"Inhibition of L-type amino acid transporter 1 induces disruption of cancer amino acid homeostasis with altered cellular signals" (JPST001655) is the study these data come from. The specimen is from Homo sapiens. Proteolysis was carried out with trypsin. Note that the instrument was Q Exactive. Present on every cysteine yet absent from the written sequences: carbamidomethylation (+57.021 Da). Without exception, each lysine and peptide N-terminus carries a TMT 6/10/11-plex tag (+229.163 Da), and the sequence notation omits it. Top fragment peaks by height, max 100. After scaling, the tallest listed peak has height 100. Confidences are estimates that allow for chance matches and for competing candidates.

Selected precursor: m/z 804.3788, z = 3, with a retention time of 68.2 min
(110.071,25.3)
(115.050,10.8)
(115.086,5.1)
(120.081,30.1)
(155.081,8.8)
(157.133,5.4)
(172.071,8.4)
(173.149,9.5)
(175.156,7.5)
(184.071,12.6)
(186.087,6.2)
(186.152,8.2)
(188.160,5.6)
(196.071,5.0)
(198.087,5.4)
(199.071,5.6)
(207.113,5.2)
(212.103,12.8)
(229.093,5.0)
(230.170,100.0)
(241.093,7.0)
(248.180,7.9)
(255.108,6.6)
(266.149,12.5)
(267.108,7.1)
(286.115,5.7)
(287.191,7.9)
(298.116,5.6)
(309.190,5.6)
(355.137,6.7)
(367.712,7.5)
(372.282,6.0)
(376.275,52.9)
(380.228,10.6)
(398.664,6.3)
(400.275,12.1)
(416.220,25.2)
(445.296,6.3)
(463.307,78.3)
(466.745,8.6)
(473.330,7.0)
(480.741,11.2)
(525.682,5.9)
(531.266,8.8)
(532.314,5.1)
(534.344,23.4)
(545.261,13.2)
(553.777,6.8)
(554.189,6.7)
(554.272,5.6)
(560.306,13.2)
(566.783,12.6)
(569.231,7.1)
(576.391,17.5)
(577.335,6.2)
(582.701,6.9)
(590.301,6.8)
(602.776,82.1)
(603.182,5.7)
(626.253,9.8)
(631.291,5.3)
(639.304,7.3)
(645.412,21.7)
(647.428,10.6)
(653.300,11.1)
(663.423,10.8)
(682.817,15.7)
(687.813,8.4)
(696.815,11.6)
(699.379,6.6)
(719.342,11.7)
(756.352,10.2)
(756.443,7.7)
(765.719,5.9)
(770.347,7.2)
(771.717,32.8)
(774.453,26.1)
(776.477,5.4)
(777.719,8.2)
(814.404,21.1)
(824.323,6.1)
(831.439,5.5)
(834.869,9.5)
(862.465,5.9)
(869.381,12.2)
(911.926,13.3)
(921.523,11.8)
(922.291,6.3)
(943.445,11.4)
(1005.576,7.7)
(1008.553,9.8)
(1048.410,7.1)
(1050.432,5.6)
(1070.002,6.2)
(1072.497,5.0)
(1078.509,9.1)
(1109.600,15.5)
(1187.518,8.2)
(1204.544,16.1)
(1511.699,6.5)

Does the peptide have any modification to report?
Yes, the following: phosphorylation on S13.

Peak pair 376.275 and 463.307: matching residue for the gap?
The peaks are 87.032 apart, matching serine (S) with residue mass 87.032.

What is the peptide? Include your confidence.
GLCRDEEDTSFES[Phospho]LSK 99%

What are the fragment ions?
376.275 y1+; 463.307 y2+; 576.391 y3+; 287.191 b1+; 400.275 b2+; 560.306 b3+; 831.439 b5+; 416.220 b5++; 480.741 b6++; 545.261 b7++; 1204.544 b8+; 602.776 b8++; 653.300 b9++; 696.815 b10++; 770.347 b11++; 834.869 b12++; 445.296 y2-H2O+; 645.412 y4-H3PO4+; 774.453 y5-H3PO4+; 921.523 y6-H3PO4+; 1008.553 y7-H3PO4+; 1109.600 y8-H3PO4+; 699.379 b4-NH3+; 814.404 b5-NH3+; 943.445 b6-NH3+; 1072.497 b7-NH3+; 1187.518 b8-NH3+; 687.813 b10-H2O++; 869.381 b13-H3PO4++; 372.282 a2+; 532.314 a3+; 771.717 precursor-H3PO4+++; 120.081 F immonium; 230.170 tag ion

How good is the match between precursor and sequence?
The calculated value is m/z 804.3782, and the resulting error is +0.7 ppm.

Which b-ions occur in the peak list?
b1, b2, b3, b5, b6, b7, b8, b9, b10, b11 and b12.